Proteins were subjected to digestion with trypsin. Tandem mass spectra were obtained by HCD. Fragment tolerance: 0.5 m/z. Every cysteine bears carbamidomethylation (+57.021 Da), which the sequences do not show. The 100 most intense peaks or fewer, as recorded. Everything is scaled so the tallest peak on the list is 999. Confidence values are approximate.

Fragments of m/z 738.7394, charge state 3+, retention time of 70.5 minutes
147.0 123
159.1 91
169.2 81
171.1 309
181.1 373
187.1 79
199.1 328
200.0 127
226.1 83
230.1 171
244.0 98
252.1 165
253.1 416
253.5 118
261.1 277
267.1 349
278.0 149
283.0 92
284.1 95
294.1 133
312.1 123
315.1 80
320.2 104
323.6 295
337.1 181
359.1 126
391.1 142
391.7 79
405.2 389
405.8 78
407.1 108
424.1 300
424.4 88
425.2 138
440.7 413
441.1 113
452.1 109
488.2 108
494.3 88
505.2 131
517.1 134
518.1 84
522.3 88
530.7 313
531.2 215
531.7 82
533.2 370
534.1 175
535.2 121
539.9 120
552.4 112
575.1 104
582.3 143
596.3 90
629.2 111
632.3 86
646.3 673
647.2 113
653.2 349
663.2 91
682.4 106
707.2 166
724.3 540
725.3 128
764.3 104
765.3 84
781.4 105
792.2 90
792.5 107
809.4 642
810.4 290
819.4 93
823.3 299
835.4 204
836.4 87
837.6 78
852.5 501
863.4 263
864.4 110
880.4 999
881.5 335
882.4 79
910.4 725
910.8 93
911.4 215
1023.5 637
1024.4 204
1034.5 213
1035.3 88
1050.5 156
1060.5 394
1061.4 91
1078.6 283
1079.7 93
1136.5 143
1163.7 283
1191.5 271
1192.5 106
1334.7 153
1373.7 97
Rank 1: (+43.01)-RHPVLYAPTILSVATQYNK
Reliability: 0.85
Next best: none of these [0.15]
PTMs: carbamylation on the N-terminus; Calculated mass: 2213.1957 Da; Precursor error: +0.3 ppm; Matched intensity: 61%; Cleavages seen: 14 of 18; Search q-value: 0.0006; Precursor neutral mass: 2213.196 Da
Ion assignments:
147.0: y1
261.1: y2
424.1: y3
653.2: y5
724.3: y6
823.3: y7
910.4: y8
1023.5: y9
1136.5: y10
1334.7: y12
337.1: b2
169.2: b2²⁺
533.2: b4
267.1: b4²⁺
646.3: b5
323.6: b5²⁺
809.4: b6
405.2: b6²⁺
880.4: b7
440.7: b7²⁺
1078.6: b9
539.9: b9²⁺
1191.5: b10
596.3: b10²⁺
1034.5: b18²⁺
244.0: y2-NH3
407.1: y3-NH3
629.2: b5-NH3
863.4: b7-NH3
1060.5: b9-H2O
530.7: b9-H2O²⁺
1373.7: b12-H2O
505.2: a4
781.4: b14²⁺ or a6
534.1: b4 M+1
647.2: b5 M+1
725.3: y6 M+1
810.4: b6 M+1
864.4: b7-NH3 M+1
881.5: b7 M+1
1024.4: y9 M+1
1061.4: b9-H2O M+1
1079.7: b9 M+1
1192.5: b10 M+1